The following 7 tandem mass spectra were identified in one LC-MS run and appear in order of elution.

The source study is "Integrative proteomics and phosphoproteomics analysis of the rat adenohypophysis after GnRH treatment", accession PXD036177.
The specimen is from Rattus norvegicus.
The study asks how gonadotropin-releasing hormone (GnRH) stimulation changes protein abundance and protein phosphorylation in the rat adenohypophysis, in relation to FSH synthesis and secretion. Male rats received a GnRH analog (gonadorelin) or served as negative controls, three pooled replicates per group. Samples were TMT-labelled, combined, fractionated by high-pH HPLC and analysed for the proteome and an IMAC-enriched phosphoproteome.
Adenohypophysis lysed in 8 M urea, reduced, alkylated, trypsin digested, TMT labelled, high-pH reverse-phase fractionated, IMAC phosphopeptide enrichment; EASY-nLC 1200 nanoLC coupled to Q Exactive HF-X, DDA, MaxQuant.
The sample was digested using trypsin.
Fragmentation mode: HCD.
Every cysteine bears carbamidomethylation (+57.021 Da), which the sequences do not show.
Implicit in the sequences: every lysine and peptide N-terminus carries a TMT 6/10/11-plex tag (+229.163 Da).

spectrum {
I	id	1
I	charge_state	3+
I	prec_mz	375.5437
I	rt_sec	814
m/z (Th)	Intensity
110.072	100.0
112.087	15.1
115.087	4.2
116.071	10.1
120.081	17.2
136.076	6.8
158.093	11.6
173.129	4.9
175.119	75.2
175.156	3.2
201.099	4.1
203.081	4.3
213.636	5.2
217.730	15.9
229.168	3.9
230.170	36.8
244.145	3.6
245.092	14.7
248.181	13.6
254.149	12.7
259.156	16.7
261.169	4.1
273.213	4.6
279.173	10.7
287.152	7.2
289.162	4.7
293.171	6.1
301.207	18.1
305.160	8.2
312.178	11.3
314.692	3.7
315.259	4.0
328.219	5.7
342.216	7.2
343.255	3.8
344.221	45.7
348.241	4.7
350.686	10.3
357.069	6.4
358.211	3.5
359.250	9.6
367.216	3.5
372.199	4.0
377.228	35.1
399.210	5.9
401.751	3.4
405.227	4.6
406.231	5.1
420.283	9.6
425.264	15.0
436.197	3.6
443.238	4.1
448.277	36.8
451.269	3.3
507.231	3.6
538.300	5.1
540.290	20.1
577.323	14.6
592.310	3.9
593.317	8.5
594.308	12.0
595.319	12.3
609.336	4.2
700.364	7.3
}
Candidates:
* AFHDLHR (confidence 0.99)
Intensity explained: 50% | Stretches of unproven order: none
Peak annotations: 110.072: imm H, 112.087: imm R-NH3, 120.081: imm F, 158.093: y1-NH3, 175.119: y1, 230.170: whole tag, 273.213: a1, 293.171: b3^2, 301.207: b1, 312.178: y2, 350.686: b4^2, 420.283: a2, 425.264: y3, 448.277: b2, 540.290: y4, 700.364: b4

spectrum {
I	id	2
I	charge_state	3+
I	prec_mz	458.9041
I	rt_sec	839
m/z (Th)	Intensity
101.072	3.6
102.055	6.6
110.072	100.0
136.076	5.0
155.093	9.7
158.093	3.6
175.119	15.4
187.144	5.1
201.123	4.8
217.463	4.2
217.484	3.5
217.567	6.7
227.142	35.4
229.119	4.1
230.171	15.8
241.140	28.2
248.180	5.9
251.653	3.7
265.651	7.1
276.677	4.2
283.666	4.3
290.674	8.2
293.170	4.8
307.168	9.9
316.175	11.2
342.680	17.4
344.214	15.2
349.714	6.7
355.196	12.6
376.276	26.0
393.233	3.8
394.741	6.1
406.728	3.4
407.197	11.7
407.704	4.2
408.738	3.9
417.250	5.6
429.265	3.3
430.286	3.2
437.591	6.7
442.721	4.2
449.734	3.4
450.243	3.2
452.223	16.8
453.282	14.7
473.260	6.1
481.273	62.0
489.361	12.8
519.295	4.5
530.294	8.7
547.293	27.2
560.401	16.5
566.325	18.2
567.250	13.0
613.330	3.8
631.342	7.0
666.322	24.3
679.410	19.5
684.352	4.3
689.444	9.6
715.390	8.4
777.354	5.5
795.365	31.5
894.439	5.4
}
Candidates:
* GGHVEVDNYR (confidence 0.99)
Intensity explained: 51% | Stretches of unproven order: G1-G2, N8-Y9
Peak annotations: 102.055: imm E, 110.072: imm H, 136.076: imm Y, 158.093: y1-NH3, 175.119: y1, 201.123: int. VE-CO, 229.119: int. VE, 230.171: whole tag, 241.140: b3^2, 290.674: b4^2, 344.214: b2, 355.196: b5^2, 452.223: y3, 453.282: a3, 481.273: b3, 567.250: y4, 666.322: y5, 777.354: y6-H2O, 795.365: y6, 894.439: y7

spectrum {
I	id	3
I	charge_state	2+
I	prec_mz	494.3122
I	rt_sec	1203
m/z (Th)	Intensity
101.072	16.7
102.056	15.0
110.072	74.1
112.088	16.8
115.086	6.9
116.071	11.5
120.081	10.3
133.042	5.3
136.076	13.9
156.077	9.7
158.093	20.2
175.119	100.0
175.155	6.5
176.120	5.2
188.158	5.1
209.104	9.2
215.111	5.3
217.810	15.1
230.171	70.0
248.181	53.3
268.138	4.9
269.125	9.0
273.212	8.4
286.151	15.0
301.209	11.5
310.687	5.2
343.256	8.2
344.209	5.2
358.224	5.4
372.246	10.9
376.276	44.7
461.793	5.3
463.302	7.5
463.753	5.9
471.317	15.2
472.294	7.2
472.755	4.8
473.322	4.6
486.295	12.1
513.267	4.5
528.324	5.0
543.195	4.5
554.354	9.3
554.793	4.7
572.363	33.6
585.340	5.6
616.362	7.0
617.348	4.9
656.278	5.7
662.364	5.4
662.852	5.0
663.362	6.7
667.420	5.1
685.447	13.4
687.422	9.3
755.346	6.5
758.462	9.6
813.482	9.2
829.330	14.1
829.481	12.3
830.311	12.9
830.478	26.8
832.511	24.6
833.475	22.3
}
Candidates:
* AAVTLQR (confidence 0.85)
* AAVTIQR (confidence 0.10)
Leucine and isoleucine cannot be told apart here.
Intensity explained: 39% | Stretches of unproven order: none
Peak annotations under the best match: 101.072: imm Q, 112.088: imm R-NH3, 158.093: y1-NH3, 175.119: y1, 176.120: y1 M+1, 230.171: whole tag, 273.212: a1, 286.151: y2-NH3, 301.209: b1, 344.209: y6^2, 372.246: b2, 471.317: b3, 554.354: b4-H2O, 572.363: b4, 685.447: b5, 687.422: y6

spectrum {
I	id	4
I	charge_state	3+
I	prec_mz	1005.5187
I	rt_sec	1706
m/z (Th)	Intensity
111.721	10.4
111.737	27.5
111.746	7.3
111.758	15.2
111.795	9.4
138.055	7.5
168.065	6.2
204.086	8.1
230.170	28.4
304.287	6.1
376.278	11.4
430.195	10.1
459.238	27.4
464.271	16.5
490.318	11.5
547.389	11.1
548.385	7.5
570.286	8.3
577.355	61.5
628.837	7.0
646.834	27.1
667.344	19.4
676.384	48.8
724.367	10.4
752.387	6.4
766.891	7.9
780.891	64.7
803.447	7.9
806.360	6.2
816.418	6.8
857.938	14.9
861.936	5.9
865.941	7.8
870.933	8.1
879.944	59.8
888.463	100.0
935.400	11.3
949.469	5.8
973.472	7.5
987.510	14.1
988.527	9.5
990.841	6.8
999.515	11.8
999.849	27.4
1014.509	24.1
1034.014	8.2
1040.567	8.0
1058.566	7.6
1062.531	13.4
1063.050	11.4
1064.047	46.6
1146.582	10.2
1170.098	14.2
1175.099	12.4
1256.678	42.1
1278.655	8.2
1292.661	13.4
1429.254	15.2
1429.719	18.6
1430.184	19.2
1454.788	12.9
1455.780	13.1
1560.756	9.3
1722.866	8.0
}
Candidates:
* GGDMSEEKPGNPTPTAVPDGENK (confidence 0.99)
Intensity explained: 61% | Stretches of unproven order: G1-D3, M4-E6, P9-N11, P12-T13, P14-T15, P18-D19, G20-E21
Peak annotations: 230.170: whole tag, 376.278: y1, 459.238: b3, 490.318: y2, 628.837: y10^2, 646.834: b8^2, 676.384: y4, 780.891: b11^2, 806.360: b6, 861.936: y15^2, 870.933: b13-H2O^2, 879.944: b13^2, 888.463: y6, 935.400: b7, 999.515: precursor-H2O^3, 999.849: precursor-NH3^3, 1014.509: b16^2, 1040.567: y16^2, 1058.566: y8, 1064.047: b17^2, 1170.098: b19^2, 1256.678: y10, 1278.655: y20^2, 1292.661: b8, 1429.719: b10-NH3, 1454.788: y12, 1455.780: y12 M+1, 1560.756: b11, 1722.866: y15

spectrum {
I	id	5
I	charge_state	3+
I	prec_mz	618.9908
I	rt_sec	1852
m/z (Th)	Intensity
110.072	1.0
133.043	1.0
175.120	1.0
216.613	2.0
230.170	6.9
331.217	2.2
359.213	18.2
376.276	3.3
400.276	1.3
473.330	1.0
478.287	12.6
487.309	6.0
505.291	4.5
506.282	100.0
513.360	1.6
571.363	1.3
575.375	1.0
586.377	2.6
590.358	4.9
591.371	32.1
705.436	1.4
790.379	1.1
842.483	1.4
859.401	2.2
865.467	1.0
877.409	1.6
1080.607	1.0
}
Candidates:
* SENTESICSLEK (confidence 0.90)
Intensity explained: 11% | Stretches of unproven order: S1-E5, S9-E11
Peak annotations: 133.043: imm C(cam), 230.170: whole tag, 376.276: y1, 487.309: y2-H2O, 705.436: y4, 790.379: b5, 859.401: b6-H2O, 865.467: y5, 877.409: b6

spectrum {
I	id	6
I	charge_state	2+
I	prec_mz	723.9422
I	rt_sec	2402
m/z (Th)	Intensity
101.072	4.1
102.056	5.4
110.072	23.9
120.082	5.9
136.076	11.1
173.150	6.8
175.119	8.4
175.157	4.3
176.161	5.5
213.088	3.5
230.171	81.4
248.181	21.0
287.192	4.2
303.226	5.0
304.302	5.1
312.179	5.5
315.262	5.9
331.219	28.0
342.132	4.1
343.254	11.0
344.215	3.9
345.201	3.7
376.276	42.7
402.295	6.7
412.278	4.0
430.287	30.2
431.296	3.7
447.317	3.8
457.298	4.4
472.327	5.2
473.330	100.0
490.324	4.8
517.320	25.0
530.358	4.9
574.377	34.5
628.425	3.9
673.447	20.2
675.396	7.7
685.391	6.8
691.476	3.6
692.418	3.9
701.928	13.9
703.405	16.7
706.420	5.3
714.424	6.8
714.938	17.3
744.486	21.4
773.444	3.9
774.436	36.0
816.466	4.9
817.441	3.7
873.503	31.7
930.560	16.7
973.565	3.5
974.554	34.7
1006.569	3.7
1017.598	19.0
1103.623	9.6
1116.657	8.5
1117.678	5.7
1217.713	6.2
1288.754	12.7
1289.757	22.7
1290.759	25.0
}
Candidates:
* TVSWAVTPK (confidence 0.99)
Intensity explained: 65% | Stretches of unproven order: none
Peak annotations: 230.171: whole tag, 303.226: a1, 331.219: b1, 376.276: y1, 402.295: a2, 412.278: b2-H2O, 430.287: b2, 473.330: y2, 517.320: b3, 574.377: y3, 673.447: y4, 685.391: b4-H2O, 703.405: b4, 714.938: precursor-H2O^2, 744.486: y5, 774.436: b5, 873.503: b6, 930.560: y6, 974.554: b7, 1017.598: y7, 1116.657: y8

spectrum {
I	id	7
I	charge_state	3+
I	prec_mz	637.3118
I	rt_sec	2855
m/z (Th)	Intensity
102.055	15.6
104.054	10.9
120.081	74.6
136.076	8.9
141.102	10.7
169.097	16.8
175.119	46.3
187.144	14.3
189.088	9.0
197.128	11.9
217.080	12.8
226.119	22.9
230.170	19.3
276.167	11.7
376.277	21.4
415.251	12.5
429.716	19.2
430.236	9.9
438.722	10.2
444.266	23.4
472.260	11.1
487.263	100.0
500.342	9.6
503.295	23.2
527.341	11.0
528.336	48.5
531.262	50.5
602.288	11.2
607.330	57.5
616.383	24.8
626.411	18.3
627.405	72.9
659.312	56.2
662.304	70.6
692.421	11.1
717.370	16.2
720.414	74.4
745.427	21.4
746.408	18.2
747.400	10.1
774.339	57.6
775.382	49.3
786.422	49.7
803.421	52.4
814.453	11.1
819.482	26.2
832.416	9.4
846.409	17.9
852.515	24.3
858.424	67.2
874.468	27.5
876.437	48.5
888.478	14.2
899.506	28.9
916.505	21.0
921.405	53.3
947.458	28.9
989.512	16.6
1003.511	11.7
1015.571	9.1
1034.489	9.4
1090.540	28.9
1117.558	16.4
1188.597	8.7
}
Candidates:
* EGDMLTLFDGDGPSAR (confidence 0.99)
Intensity explained: 43% | Stretches of unproven order: E1-D3, P13-A15
Peak annotations: 102.055: imm E, 104.054: imm M, 120.081: imm F, 175.119: y1, 230.170: whole tag, 430.236: y4, 487.263: y5, 531.262: b3, 602.288: y6, 659.312: y7, 662.304: b4, 774.339: y8, 775.382: b5, 858.424: b6-H2O, 876.437: b6, 921.405: y9, 989.512: b7, 1034.489: y10
Likely co-fragmented peptide: QGIVPAGLTENELWR, 3+, precursor 638.02. Ions: 415.251: b2, 528.336: b3, 627.405: b4, 717.370: y5, 846.409: y6, 852.515: b7, 947.458: y7, 1117.558: y9, 1188.597: y10